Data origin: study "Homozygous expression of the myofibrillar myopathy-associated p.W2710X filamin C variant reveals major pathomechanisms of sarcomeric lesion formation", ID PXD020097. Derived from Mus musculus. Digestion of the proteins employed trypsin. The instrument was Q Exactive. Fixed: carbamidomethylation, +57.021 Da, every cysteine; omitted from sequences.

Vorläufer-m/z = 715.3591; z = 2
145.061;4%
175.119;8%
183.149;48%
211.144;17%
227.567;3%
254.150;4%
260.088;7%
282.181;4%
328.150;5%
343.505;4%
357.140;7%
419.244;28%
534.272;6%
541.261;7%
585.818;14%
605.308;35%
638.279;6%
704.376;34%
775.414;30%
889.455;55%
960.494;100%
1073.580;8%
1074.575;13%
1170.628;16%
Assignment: SGDPIANAVADMLR (99%)
Chemical formula: C59H100N18O21S
Source protein: Tropomodulin-4 (Tmod4, Q9JLH8)
Position in protein: 236-249
Taxon: Mus musculus
Neutral mass: 1428.704 Da
Interpreted peaks:
145.061;4% b2
175.119;8% y1
183.149;48% int. PI-CO
211.144;17% int. PI
227.567;3% ?
254.150;4% ?
260.088;7% b3
282.181;4% int. PIA
328.150;5% ?
343.505;4% ?
357.140;7% b4
419.244;28% y3
534.272;6% y4
541.261;7% b6
585.818;14% y11++
605.308;35% y5
638.279;6% b7-NH3
704.376;34% y6
775.414;30% y7
889.455;55% y8
960.494;100% y9
1073.580;8% y10
1074.575;13% ?
1170.628;16% y11